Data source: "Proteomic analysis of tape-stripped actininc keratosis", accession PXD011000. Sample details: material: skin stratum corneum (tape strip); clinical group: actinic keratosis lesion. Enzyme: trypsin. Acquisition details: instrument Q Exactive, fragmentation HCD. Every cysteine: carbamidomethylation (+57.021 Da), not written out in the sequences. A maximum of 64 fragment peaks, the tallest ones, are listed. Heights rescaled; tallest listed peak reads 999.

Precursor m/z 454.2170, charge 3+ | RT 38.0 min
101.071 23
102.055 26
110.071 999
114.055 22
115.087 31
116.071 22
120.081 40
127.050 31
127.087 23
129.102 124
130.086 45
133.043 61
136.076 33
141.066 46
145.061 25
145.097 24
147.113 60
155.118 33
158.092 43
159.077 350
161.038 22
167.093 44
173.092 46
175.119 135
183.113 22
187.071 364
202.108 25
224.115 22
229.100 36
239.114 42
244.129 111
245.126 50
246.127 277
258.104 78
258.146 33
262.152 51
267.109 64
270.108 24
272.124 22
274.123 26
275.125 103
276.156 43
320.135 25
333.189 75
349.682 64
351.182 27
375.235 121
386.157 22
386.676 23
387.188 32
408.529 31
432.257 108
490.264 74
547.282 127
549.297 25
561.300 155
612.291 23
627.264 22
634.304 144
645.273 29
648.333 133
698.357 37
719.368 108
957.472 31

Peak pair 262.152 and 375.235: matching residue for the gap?
For a gap of 113.083, the match is leucine or isoleucine (L/I), with residue mass 113.084.

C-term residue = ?
R, arginine.

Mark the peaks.
* 175.119 = y1
* 262.152 = y2
* 375.235 = y3
* 490.264 = y4
* 561.300 = y5
* 698.357 = y6
* 349.682 = y6²⁺
* 957.472 = y9
* 612.291 = y11²⁺
* 408.529 = y11³⁺
* 275.125 = b2
* 158.092 = y1-NH3
* 245.126 = y2-NH3
* 386.157 = b3-H2O
* 229.100 = b4-H2O²⁺
* 645.273 = b6-H2O
* 387.188 = ADIS internal
* 102.055 = Imm-E
* 110.071 = Imm-H

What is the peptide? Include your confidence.
HHEASTHADISR
Probability: 99%